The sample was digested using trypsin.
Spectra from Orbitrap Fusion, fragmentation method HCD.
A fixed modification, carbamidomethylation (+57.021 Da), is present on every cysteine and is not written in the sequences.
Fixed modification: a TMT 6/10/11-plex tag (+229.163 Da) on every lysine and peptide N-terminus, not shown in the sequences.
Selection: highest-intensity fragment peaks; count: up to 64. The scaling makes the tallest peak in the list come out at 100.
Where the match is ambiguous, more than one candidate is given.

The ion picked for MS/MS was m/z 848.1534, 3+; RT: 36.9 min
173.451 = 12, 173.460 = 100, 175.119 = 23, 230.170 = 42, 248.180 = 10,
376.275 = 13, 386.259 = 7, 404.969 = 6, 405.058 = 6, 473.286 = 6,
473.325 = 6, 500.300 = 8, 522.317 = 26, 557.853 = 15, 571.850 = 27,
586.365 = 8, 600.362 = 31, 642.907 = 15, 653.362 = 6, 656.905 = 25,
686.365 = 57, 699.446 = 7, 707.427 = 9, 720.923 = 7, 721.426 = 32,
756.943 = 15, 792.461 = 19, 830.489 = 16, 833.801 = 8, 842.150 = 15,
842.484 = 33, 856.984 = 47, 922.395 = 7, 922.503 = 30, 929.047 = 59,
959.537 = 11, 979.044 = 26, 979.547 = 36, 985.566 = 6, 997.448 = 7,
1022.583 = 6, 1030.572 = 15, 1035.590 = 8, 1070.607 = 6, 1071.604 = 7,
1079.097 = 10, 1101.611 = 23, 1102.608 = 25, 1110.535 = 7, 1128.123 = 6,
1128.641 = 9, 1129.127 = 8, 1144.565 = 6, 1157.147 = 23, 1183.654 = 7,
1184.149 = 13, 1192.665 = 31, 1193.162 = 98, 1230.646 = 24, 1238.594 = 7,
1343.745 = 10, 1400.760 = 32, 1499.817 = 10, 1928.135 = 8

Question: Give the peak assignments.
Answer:
929.05 y15 2+
686.37 b5
856.98 b13 2+
230.17 cleaved tag
979.55 b15 2+ iso1
842.48 parent-NH3 3+
721.43 b10 2+
1400.76 y13
600.36 b8 2+
922.50 b14 2+
571.85 b7 2+
979.04 b15 2+
522.32 b6 2+
656.91 b9 2+
1102.61 y10 iso1
1230.65 y11
1101.61 y10
175.12 y1
792.46 b12 2+
830.49 y7
756.94 b11 2+
1030.57 y9
842.15 parent-H2O 3+
959.54 y8
1499.82 y14
1343.75 y12
1079.10 y18 2+
1128.64 y19 2+
500.30 b3
1035.59 b16 2+
586.37 y5
699.45 y6
386.26 b2
473.29 y4
1128.12 b18 2+

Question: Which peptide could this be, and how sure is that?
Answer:
1. GVNADKVGIEAAEMLLANLR (prob. 99%)

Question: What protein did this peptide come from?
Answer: RNA 3'-terminal phosphate cyclase (RTCA, O00442), residues 267 to 286.

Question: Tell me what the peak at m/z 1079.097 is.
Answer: The ion y18 2+ accounts for m/z 1079.097: the last 18 residues (NADKVGIEAAEMLLANLR), charge 2+.

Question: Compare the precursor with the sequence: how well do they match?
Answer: The expected m/z is 848.1524, making the error +1.2 ppm.